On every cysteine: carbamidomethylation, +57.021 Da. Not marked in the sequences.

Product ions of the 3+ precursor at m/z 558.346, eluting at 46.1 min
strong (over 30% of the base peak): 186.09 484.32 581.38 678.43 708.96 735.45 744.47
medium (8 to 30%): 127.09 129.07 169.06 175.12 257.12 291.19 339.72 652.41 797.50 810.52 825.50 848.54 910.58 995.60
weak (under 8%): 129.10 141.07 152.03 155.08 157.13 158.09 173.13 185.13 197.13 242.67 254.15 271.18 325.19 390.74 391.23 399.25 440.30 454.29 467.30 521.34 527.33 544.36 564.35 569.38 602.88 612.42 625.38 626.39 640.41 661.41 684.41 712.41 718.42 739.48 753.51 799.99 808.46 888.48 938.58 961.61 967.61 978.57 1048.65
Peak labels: 175.12 = y(1) +R, 484.32 = y(4) +PVL, 242.67 = y(4)²⁺, 581.38 = y(5) +P, 291.19 = y(5)²⁺, 678.43 = y(6) +P, 339.72 = y(6)²⁺, 735.45 = y(7) +G, 848.54 = y(8) +L, 961.61 = y(9) +L, 1048.65 = y(10) +S, 602.88 = y(11)²⁺ +R, 652.41 = y(12)²⁺ +V, 708.96 = y(13)²⁺ +L, 744.47 = y(14)²⁺ +A, 186.09 = b(2) +GQ, 257.12 = b(3) +A, 625.38 = b(6) +LVR, 712.41 = b(7) +S, 825.50 = b(8) +L, 938.58 = b(9) +L, 995.60 = b(10) +G, 271.18 = y(2)-NH3, 467.30 = y(4)-NH3, 564.35 = y(5)-NH3, 661.41 = y(6)-NH3, 718.42 = y(7)-NH3, 799.99 = y(15)-NH3²⁺, 169.06 = b(2)-NH3, 808.46 = b(8)-NH3, 978.57 = b(10)-NH3, 684.41 = b(14)-H2O²⁺, 158.09 = a(2), 797.50 = a(8), 910.58 = a(9), 967.61 = a(10), 127.09 = int. GP-CO, 155.08 = int. GP, 157.13 = int. AL-CO, 185.13 = int. AL, 197.13 = int. PV, 391.23 = int. PPPV, 440.30 = int. ALVR
Candidates, best first: {"GQALVRSLLGPPPVLR": "near certain"}
Modifications: none
Calculated mass: 1672.0148 Da
Cleavages seen: 12 of 15
Measured neutral mass: 1672.016 Da
Stretches of unproven order: G1-Q2, P13-L15

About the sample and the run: The sample: run type: standard. These are HCD spectra. No biological sample was used; the peptides were synthesised.